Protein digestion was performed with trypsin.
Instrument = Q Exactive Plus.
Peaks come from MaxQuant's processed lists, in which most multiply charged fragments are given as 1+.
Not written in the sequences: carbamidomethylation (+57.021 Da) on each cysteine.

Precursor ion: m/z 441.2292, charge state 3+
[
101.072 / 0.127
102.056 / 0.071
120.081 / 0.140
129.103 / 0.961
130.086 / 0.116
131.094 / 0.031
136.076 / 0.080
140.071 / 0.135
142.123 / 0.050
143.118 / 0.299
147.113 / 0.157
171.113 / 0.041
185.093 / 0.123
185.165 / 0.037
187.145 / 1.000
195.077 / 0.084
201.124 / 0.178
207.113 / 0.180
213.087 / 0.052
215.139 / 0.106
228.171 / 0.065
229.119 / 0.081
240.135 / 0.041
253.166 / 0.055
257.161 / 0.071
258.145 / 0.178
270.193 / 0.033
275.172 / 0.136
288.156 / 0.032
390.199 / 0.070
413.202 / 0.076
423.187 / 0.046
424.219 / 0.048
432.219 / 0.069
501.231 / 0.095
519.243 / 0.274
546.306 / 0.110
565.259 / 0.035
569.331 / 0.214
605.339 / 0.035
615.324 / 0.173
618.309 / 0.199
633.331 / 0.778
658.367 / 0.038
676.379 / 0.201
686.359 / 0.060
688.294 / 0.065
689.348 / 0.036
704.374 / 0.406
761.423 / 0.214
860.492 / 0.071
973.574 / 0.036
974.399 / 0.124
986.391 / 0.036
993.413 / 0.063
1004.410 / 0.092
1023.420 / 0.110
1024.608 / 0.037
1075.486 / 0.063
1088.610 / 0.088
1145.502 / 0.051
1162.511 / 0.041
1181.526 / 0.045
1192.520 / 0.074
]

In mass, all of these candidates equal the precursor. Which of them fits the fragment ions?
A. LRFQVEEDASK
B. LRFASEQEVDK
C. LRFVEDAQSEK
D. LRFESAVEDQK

Answer: D, LRFESAVEDQK.

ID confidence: 0.99
What each peak is:
- y1, 147.113
- y2, 275.172
- y3, 390.199
- y4, 519.243
- y5, 618.309
- y6, 689.348
- b2, 270.193
- b4, 546.306
- b5, 633.331
- b6, 704.374
- y1-H2O, 129.103
- y1-NH3, 130.086
- y2-H2O, 257.161
- y2-NH3, 258.145
- y4-H2O, 501.231
- b2-NH3, 253.166
- b5-H2O, 615.324
- b6-H2O, 686.359
- a5, 605.339
- a6, 676.379
- imm Q, 101.072
- imm E, 102.056
- imm F, 120.081